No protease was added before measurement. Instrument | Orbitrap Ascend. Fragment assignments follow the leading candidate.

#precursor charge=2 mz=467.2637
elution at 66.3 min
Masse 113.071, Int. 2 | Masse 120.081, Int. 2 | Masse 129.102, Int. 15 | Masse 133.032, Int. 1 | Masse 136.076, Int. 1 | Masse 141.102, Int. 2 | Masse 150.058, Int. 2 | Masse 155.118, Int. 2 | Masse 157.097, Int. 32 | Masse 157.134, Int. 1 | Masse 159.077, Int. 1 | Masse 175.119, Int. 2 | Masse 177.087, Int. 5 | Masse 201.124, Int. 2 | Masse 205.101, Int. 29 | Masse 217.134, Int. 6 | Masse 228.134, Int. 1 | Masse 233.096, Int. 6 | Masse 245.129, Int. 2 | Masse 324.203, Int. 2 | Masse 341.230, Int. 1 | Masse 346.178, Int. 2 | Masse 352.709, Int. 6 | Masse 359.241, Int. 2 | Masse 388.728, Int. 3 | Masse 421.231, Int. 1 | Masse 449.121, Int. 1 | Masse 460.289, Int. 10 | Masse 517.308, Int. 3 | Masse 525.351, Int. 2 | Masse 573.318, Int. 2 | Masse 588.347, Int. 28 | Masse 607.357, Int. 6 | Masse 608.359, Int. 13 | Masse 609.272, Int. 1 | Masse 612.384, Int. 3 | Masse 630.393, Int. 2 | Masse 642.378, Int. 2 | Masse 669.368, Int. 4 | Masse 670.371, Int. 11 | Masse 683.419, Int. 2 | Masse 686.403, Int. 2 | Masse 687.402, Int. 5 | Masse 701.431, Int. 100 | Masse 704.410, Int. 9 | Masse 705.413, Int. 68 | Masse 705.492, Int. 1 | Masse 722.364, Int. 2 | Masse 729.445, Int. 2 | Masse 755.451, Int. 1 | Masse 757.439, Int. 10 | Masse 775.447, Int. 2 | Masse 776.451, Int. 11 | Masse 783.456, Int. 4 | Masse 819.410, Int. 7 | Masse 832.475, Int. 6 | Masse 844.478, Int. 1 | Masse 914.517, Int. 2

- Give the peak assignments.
  y2 at 177.087, y5 at 517.308, y6 at 588.347, y7 at 701.431, y8 at 832.475, b2 at 233.096, b3 at 346.178, b5 at 573.318, b6 at 686.403, b7 at 757.439, b8 at 844.478, y2-H2O at 159.077, y7-H2O at 683.419, a2 at 205.101, a7 at 729.445, internal LAR at 341.230

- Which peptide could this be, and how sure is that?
  TMLARLASA
Est. probability: 99%
Likely interfering peptide: GVAPFTIAR, charge 2, m/z 466.27; its peaks: b2 at 157.097, y1 at 175.119, b3 at 228.134, y3 at 359.241, y4 at 460.289, y5 at 607.357, y6 at 704.410, y7 at 775.447